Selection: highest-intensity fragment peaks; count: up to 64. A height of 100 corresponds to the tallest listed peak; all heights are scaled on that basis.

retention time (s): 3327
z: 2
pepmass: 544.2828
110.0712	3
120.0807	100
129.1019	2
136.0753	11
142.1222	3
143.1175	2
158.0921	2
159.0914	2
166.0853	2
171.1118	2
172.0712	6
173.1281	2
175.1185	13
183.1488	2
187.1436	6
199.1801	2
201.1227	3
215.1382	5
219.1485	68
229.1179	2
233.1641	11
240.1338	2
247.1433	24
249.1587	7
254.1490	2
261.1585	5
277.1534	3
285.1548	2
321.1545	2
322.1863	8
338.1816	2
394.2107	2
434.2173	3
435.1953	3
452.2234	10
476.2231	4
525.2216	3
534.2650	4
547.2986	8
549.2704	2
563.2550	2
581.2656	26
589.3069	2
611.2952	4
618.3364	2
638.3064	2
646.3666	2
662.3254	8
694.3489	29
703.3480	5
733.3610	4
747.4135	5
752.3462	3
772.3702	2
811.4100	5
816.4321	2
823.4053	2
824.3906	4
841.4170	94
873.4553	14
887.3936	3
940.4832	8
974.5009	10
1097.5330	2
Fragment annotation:
y1+ +R: 175.12
y2+ +Y: 338.18
y3+ +N: 452.22
y4+ +E: 581.27
y5+ +L: 694.35
y6+ +F: 841.42
y7+ +V: 940.48
b2+ +FV: 247.14
b3+ +F: 394.21
y1-NH3+: 158.09
y2-NH3+: 321.15
y3-NH3+: 435.20
y4-H2O+: 563.26
y6-H2O+: 823.41
y6-NH3+: 824.39
a2+: 219.15
int FL-CO: 233.16
int FL: 261.16
immonium F: 120.08
immonium Y: 136.08
Sequence: FVFLENYR
Assignment confidence: confident, 99%
Formula: C53H74N12O13 | Cleavages seen: 7 of 7 | Protein: Alpha-1,4 glucan phosphorylase (LOC116296092, A0A6P8HU41) | Position in protein: 646-653 | Measured neutral mass: 1086.551 Da

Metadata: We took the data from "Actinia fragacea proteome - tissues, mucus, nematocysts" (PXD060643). The sample under study is from Actinia fragacea. Digested with trypsin. MS/MS acquired on Q Exactive HF.